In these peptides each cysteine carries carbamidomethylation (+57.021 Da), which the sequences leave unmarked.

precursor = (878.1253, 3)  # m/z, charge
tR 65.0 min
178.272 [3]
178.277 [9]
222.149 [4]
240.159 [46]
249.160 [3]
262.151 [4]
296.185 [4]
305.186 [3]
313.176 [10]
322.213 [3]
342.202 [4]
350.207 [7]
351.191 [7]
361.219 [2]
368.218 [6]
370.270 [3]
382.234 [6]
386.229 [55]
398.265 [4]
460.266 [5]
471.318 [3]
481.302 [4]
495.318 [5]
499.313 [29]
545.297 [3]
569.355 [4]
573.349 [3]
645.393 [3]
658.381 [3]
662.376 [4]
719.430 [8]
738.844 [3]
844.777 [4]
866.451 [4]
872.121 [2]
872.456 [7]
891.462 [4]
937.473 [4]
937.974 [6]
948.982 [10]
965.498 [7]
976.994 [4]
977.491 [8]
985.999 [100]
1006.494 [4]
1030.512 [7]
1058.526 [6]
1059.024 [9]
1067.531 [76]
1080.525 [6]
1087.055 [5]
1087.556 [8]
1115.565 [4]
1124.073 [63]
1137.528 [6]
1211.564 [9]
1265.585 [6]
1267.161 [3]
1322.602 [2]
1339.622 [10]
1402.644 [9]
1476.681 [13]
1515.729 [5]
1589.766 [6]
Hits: unassigned
Measured neutral mass: 2631.354 Da

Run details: Peptides were generated by digestion with trypsin. Spectrometer: Orbitrap Fusion Lumos.